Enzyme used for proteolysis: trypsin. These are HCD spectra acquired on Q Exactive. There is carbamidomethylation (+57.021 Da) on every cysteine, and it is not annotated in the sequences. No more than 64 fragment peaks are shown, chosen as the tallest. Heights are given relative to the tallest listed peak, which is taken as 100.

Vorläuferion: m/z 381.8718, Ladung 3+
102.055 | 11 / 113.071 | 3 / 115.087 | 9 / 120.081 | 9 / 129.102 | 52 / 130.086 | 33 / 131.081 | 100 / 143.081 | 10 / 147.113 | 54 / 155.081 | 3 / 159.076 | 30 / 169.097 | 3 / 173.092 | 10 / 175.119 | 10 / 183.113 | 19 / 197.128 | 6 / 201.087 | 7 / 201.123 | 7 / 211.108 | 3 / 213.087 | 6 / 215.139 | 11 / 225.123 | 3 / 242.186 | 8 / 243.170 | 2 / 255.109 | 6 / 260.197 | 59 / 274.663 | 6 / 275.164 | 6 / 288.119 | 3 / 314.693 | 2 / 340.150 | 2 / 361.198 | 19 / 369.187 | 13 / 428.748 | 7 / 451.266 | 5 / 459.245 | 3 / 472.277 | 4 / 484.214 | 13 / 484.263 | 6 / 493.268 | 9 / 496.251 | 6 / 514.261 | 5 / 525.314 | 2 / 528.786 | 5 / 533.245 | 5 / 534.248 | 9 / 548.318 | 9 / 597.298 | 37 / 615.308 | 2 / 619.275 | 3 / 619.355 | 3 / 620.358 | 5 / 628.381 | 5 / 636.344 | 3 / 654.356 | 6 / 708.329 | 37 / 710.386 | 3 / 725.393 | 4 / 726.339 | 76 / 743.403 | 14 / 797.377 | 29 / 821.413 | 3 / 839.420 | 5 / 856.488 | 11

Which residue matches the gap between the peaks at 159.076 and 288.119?
Observed 129.043, residue mass 129.043, matched to glutamate (E).

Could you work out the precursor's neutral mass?
That works out to 1142.594 Da: (m/z − 1.00728) × 3.

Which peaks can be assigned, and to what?
131.081 → a2
260.197 → y2
147.113 → y1
129.102 → y1-18
130.086 → y1-17
159.076 → b2
743.403 → y6
369.187 → int(DRP)
484.214 → int(DRPD)
856.488 → y7
102.055 → E immonium
173.092 → int(AE-28)
493.268 → y8^2+
242.186 → y2-18
201.087 → int(AE)
428.748 → y7^2+
484.263 → y8-18^2+
213.087 → int(PD)
628.381 → y5
528.786 → y9^2+
514.261 → int(ELDR)
472.277 → y4
725.393 → y6-18
288.119 → b3
314.693 → y5^2+
243.170 → y2-17

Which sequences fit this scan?
SAELDRPDIK
Est. probability: 0.99

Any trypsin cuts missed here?
No.